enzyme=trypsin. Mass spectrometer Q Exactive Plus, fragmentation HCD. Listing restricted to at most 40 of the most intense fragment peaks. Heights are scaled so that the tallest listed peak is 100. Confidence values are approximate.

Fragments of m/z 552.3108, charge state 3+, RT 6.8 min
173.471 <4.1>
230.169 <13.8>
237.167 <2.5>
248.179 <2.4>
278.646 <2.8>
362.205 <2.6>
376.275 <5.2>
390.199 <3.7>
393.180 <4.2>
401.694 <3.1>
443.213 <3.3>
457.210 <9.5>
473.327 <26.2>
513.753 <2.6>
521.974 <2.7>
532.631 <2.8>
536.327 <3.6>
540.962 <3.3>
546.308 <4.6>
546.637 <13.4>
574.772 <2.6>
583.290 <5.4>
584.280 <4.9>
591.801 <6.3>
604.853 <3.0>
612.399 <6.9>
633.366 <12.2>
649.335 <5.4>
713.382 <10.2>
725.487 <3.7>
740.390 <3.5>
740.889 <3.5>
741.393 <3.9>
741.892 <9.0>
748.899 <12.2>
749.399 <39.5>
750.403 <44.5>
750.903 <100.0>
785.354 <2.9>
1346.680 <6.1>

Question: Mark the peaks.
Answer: 230.169 [whole tag], 237.167 [y2^2+], 362.205 [a1], 376.275 [y1], 390.199 [b1], 393.180 [b5^2+], 457.210 [b6^2+], 473.327 [y2], 513.753 [b7^2+], 536.327 [y7^2+], 546.308 [precursor-H2O^3+], 546.637 [precursor-NH3^3+], 583.290 [b8-NH3^2+], 584.280 [b3], 591.801 [b8^2+], 604.853 [y8^2+], 612.399 [y3-NH3], 633.366 [y9^2+], 725.487 [y4-NH3], 785.354 [b5]

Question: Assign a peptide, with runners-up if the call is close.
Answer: [TMT6plex]-C[Carbamidomethyl]GHSNQLRPK[TMT6plex] - secure